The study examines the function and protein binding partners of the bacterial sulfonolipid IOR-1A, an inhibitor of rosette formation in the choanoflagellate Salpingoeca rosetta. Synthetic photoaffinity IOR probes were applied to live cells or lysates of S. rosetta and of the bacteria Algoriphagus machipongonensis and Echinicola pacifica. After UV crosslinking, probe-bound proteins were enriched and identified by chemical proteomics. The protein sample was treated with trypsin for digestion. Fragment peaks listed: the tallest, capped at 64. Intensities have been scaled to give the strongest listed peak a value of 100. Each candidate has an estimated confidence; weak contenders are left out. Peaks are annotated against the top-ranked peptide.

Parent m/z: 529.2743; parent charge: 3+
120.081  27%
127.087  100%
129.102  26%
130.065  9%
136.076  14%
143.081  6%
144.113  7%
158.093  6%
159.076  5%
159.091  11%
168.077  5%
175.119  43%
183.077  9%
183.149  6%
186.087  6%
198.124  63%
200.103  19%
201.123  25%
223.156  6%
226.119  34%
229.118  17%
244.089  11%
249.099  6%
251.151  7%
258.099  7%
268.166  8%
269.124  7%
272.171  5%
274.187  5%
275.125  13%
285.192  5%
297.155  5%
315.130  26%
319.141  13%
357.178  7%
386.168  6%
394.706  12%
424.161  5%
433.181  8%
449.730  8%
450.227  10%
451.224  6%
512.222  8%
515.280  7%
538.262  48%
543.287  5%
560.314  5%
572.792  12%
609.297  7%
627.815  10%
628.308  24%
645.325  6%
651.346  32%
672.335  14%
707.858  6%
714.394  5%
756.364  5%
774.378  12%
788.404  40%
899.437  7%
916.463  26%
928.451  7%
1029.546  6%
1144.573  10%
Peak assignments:
- 175.12: y1 +R
- 226.12: y3++ +FE
- 538.26: y4 +S
- 651.35: y5 +I
- 788.40: y6 +H
- 394.71: y6++
- 916.46: y7 +Q
- 1029.55: y8 +I
- 515.28: y8++
- 1144.57: y9 +D
- 572.79: y9++
- 672.34: y11++ +AQ
- 707.86: y12++ +A
- 158.09: y1-NH3
- 899.44: y7-NH3
- 449.73: y7-H2O++
- 450.23: y7-NH3++
- 627.82: y10-H2O++
- 628.31: y10-NH3++
- 297.16: b3-NH3
- 144.11: a1
- 143.08: internal AA
- 200.10: internal AQ
- 201.12: internal IS
- 223.16: internal HI-CO
- 229.12: internal DI
- 251.15: internal HI
- 315.13: internal AQD
- 357.18: internal QDI
- 386.17: internal AAQD
- 120.08: immonium F
Match: K[+43.0058]AAQDIQHISFER
Reliability: very likely, 85%
Competing matches: anything else (long shot, 15%)
Molecular formula: C68H108N22O22
Bond coverage: 10 of 12
Organism: Salpingoeca rosetta
Neutral mass: 1584.801 Da